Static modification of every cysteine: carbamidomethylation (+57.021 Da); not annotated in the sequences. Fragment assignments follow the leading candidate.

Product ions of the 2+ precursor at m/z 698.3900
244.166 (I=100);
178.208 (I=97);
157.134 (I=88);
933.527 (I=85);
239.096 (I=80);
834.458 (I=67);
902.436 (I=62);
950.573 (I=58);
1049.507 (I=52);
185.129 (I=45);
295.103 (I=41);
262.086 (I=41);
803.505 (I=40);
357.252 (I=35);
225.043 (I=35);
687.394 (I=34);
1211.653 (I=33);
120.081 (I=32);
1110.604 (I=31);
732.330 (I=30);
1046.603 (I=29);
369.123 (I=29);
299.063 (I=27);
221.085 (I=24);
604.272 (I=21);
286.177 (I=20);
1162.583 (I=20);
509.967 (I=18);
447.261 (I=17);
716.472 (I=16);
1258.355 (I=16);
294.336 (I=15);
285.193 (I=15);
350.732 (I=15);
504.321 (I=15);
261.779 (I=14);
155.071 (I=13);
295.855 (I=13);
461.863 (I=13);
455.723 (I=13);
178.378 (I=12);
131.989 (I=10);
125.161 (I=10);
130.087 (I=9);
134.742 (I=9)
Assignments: y(2) +PK (244.166); y(3) +L (357.252); y(4) +F (504.321); y(6) +VL (716.472); y(7) +S (803.505); y(8) +F (950.573); y(9) +C (1110.604); y(10) +T (1211.653); b(2) +AL (185.129); b(3) +T (286.177); y(1)-NH3 (130.087); a(2) (157.134); internal TC (262.086); internal FSVL (447.261); immonium F (120.081)
Proposed peptide: ALTCFSVLFLPK 0.99
Formula: C67H106N14O16S; Mass error: +1.6 ppm; Share of listed intensity explained: 39%; Backbone bonds with an ion: 8 of 11; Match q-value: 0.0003; Protein match: E3 ISG15--protein ligase HERC5 (HERC5, Q9UII4); Organism: Homo sapiens; Observed mass: 1394.765 Da; Residues the ladder does not order: A1-L2, V7-L8, P11-K12

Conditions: Source organism: Homo sapiens. Conditions of this sample: material: cells; genotype: overexpression of Flag-tagged SETD5 and OGT; treatment: Thiamet-G (OGA inhibitor); extract: anti-FLAG immunoprecipitation, SETD5 gel band in-gel tryptic digest. The sample was digested using trypsin. Data were collected with HCD fragmentation on Orbitrap Fusion Lumos.